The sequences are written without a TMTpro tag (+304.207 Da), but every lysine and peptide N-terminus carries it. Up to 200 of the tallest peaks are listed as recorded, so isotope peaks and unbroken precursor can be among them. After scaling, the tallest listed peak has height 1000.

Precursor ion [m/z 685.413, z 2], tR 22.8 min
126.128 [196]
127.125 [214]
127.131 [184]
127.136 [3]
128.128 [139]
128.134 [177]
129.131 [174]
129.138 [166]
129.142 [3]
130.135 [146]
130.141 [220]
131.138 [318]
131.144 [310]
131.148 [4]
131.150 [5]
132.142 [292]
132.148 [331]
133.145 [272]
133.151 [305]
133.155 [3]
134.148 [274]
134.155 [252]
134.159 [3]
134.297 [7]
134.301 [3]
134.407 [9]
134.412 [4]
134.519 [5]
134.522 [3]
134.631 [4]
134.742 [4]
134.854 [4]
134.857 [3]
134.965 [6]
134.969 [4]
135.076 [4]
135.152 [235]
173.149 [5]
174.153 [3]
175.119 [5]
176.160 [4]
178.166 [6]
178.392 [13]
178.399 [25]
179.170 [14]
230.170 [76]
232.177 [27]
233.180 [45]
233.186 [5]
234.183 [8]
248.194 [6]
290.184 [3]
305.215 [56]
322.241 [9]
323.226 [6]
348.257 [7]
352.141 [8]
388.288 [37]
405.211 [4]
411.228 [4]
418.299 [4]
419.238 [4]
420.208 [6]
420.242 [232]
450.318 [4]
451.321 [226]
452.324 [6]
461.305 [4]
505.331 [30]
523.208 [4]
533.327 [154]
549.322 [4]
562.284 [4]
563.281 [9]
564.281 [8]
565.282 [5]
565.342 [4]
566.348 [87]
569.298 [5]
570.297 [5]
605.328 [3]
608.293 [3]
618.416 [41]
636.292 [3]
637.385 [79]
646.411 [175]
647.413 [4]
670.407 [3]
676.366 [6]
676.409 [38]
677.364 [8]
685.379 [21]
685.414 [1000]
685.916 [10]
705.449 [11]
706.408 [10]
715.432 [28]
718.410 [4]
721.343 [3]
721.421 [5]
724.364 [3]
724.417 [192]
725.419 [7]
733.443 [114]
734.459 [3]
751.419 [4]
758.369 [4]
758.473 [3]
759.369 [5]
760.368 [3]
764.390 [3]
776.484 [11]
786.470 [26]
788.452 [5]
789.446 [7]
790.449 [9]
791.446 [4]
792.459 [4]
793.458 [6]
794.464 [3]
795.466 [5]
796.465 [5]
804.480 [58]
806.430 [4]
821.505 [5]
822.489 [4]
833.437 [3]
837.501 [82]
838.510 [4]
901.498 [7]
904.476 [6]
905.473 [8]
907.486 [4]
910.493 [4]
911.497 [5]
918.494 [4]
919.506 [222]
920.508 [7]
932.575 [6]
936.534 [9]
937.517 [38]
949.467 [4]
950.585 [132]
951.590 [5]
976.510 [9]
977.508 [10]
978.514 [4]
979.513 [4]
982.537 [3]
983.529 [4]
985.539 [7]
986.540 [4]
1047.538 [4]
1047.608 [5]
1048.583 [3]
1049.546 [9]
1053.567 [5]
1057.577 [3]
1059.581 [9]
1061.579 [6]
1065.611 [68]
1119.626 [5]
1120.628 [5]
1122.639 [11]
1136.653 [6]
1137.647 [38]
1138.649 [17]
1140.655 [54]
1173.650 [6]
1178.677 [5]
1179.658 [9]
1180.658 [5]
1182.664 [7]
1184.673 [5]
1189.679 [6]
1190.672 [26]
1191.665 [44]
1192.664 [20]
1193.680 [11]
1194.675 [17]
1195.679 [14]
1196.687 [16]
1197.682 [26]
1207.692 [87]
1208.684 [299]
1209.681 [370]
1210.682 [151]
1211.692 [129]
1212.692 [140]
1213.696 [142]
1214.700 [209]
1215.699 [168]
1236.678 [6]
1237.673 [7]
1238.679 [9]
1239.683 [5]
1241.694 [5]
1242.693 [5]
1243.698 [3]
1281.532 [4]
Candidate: DLLSADK
Confidence: 0.99
Also possible: none in contention
Elemental formula: C48[13C]14H106N10[15N]4O19
Calculated mass: 1368.8110 Da
Intensity explained: 71%
Bonds covered: 6 of 6
Protein match: Aconitate hydratase, mitochondrial (ACO1, P19414)
Organism: Saccharomyces cerevisiae
Marked peaks: 126.128 reporter ion; 127.125 reporter ion; 127.131 reporter ion; 127.136 reporter ion; 128.128 reporter ion; 128.134 reporter ion; 129.131 reporter ion; 129.138 reporter ion; 129.142 reporter ion; 130.135 reporter ion; 130.141 reporter ion; 131.138 reporter ion; 131.144 reporter ion; 131.148 reporter ion; 131.150 reporter ion; 132.142 reporter ion; 132.148 reporter ion; 133.145 reporter ion; 133.151 reporter ion; 133.155 reporter ion; 134.148 reporter ion; 134.155 reporter ion; 134.159 reporter ion; 135.152 reporter ion; 305.215 cleaved tag; 420.242 b1; 451.321 y1; 452.324 y1 M+1; 505.331 a2; 533.327 b2; 549.322 y2-NH3; 566.348 y2; 618.416 a3; 637.385 y3; 646.411 b3; 647.413 b3 M+1; 676.409 parent-H2O++; 685.414 parent++; 685.916 parent++ M+1; 705.449 a4; 706.408 y4-H2O; 715.432 b4-H2O; 724.417 y4; 725.419 y4 M+1; 733.443 b4; 776.484 a5; 786.470 b5-H2O; 804.480 b5; 837.501 y5; 838.510 y5 M+1; 901.498 b6-H2O; 919.506 b6; 920.508 b6 M+1; 932.575 y6-H2O; 950.585 y6; 951.590 y6 M+1

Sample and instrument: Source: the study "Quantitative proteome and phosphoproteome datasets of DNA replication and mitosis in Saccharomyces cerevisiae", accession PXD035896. The sample was taken from Saccharomyces cerevisiae. Recorded for this sample: strain: W303; material: cells; genotype: wild type; medium: YEPD (yeast extract, peptone, glucose); method: TMT isobaric labelling. The protease used was trypsin. Fragmentation used: HCD.